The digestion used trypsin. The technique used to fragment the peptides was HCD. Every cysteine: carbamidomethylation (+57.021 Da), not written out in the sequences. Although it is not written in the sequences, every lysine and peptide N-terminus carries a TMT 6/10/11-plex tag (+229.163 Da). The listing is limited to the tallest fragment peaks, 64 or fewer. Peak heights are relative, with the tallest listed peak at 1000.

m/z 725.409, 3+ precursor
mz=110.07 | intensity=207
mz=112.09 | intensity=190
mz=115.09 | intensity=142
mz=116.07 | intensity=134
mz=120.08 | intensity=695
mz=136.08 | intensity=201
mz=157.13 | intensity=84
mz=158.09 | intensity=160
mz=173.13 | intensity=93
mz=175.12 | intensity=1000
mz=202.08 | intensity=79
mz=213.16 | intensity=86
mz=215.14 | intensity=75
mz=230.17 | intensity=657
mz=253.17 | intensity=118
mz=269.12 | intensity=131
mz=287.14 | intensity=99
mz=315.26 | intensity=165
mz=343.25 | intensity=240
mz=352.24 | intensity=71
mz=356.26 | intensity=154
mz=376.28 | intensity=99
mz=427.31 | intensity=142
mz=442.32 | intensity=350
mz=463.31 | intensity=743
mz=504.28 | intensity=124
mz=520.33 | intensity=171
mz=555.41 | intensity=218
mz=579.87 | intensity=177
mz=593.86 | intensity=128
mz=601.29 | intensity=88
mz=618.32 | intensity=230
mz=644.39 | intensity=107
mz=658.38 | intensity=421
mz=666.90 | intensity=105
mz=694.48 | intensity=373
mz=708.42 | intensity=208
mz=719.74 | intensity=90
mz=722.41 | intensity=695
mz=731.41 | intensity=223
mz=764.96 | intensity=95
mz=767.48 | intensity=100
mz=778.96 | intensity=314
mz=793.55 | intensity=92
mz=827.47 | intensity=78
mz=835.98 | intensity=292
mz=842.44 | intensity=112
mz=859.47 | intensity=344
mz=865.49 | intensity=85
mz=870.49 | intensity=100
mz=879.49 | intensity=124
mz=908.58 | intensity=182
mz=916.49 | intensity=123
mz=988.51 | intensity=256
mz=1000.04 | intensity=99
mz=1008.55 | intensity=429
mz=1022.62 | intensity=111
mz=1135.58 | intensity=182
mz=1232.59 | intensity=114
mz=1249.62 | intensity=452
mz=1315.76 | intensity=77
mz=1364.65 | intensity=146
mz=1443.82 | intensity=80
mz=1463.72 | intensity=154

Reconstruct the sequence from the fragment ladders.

Converting the precursor at m/z 725.409 (3+) to neutral mass gives 2173.205 Da.

y-ion ladder, read starting at the C-terminus, from H2O plus a proton (19.018):
y1 175.12: +156.10 = R
y(n) 504.28: +329.16 = residues left unassigned
y(n) 618.32: +114.04 = N
y(n) 731.41: +113.09 = L/I
y(n) 859.47: +128.06 = Q
y(n) 988.51: +129.04 = E
y(n) 1135.58: +147.07 = F
y(n) 1249.62: +114.04 = N
y(n) 1364.65: +115.03 = D
y(n) 1463.72: +99.07 = V
Remaining mass between the last y ion and MH+: 710.49 = residues left unassigned

b fragments, read from the N-terminus, starting with one proton (1.007):
b1 343.25: +342.24 = L/I with the terminal +229.16
b2 442.32: +99.07 = V
b3 555.41: +113.09 = L/I
b(n) 1315.76: +760.35 = residues left unassigned
b(n) 1443.82: +128.06 = Q

Given the precursor mass, the b ion at 555.41 and the y ion at 1463.72 break bonds that are 156.09 apart: R

Combined: LVLRVDNFEQLN[329.16 Da]R. These steps give only the mass of each gap. Leu and Ile weigh the same, so both are written L.

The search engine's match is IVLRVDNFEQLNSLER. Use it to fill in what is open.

SLE weighs 329.159, for the gap of 329.16.
The peptide's calculated mass is 2173.206 Da.

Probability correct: 99%
Peak labels: 112.09 immonium R-17, 120.08 immonium F, 158.09 y1-17, 175.12 y1, 202.08 NS internal, 213.16 VL internal, 230.17 cleaved tag, 287.14 y2-17, 315.26 a1, 343.25 b1, 356.26 b4(2+), 442.32 b2, 463.31 b6(2+), 504.28 y4, 520.33 b7(2+), 555.41 b3, 593.86 b8(2+), 601.29 y5-17, 618.32 y5, 658.38 b9(2+), 694.48 b4-17, 719.74 p-17(3+), 722.41 b10(2+), 731.41 y6, 778.96 b11(2+), 793.55 b5-17, 827.47 b12-17(2+), 835.98 b12(2+), 842.44 y7-17, 859.47 y7, 870.49 b13-18(2+), 879.49 b13(2+), 908.58 b6-17, 916.49 y15(2+), 988.51 y8, 1022.62 b7-17, 1135.58 y9, 1232.59 y10-17, 1249.62 y10, 1315.76 b9, 1364.65 y11, 1443.82 b10, 1463.72 y12